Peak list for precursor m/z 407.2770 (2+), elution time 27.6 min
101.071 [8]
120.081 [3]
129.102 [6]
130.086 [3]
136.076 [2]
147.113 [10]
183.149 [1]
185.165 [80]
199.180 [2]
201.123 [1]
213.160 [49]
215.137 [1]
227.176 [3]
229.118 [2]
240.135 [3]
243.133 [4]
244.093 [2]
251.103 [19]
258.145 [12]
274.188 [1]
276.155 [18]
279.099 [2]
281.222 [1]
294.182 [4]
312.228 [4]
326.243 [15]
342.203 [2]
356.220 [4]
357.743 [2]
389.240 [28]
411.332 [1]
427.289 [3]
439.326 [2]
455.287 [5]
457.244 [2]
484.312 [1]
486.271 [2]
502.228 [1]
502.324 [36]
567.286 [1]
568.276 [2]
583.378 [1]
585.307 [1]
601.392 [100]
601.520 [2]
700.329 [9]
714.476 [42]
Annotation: y1 +K at 147.113; y2 +E at 276.155; y3 +L at 389.240; y4 +L at 502.324; y5 +V at 601.392; y6 +L at 714.476; y6++ at 357.743; b2 +VL at 213.160; b3 +V at 312.228; y1-H2O at 129.102; y1-NH3 at 130.086; y2-H2O at 258.145; y4-H2O at 484.312; y5-H2O at 583.378; a2 at 185.165; internal LL-CO at 199.180; internal LE-CO at 215.137; internal LL at 227.176; internal LE at 243.133; internal LVL at 326.243; internal LLE at 356.220; internal LVLL at 439.326; internal VLLE at 455.287
Proposed sequence: VLVLLEK
Match probability: 0.99
Chemical formula: C39H72N8O10 | Monoisotopic mass: 812.5371 Da | Share of listed intensity explained: 85% | Bond coverage: 6 of 6 | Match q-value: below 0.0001 | Protein match: 3-dehydroquinate synthase (Amuc_0671, B2UPX3) | Protein positions: 42-48 | Observed mass: 812.539 Da

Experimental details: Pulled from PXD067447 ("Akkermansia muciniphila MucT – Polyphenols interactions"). The sample originates from Akkermansia muciniphila ATCC BAA-835. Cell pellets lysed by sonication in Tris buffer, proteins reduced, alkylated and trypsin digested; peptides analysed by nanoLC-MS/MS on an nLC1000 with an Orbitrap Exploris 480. Sample conditions: strain: MucT (ATCC BAA-835); material: cells; medium: basal medium; treatment: vehicle control; time: 12 h. The digesting enzyme was trypsin. Data were collected with HCD fragmentation on Orbitrap Exploris 480.